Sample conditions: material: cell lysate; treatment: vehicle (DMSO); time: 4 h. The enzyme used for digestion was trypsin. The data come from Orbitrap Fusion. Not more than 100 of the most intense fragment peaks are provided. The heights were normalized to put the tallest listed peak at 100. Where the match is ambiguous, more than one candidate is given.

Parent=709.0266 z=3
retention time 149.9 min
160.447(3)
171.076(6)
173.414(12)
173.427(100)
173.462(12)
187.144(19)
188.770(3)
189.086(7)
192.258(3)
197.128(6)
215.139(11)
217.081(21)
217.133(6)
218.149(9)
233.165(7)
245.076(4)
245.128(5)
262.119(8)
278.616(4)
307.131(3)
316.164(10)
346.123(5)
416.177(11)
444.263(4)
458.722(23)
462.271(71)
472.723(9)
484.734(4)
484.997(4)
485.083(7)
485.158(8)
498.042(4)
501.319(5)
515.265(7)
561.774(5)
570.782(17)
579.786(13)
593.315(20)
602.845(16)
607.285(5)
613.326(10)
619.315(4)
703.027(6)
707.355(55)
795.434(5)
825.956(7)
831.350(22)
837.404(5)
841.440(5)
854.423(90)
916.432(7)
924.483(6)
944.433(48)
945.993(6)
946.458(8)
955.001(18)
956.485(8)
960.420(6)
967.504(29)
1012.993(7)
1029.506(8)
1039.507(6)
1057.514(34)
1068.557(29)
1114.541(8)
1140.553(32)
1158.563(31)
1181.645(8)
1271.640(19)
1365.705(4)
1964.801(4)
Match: TDEEARELLTLFNMPFAK
Confidence: confident, 99%
Mods: none; Formula: C95H149N23O30S; Theoretical neutral mass: 2124.0561 Da; Bonds covered: 12 of 17; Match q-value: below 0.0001; Residues whose order the peaks leave open: T1-D2, A5-E7, P15-F16, A17-K18
Peaks accounted for: 187.144 internal LT-28; 189.086 a2; 197.128 internal LT-18; 215.139 internal LT; 217.081 b2; 217.133 internal PF-28; 218.149 y2; 245.076 internal DE; 245.128 internal PF; 262.119 internal FN; 316.164 internal PFA; 346.123 b3; 416.177 b7^2; 444.263 y4-18; 462.271 y4; 472.723 b8^2; 570.782 b10-18^2; 579.786 b10^2; 593.315 y5; 703.027 p-18^3; 707.355 y6; 825.956 y14^2; 831.350 b7; 837.404 y7-17; 854.423 y7; 916.432 a8; 944.433 b8; 945.993 y16-18^2; 955.001 y16^2; 967.504 y8; 1039.507 b9-18; 1057.514 b9; 1068.557 y9; 1140.553 b10-18; 1158.563 b10; 1181.645 y10; 1271.640 b11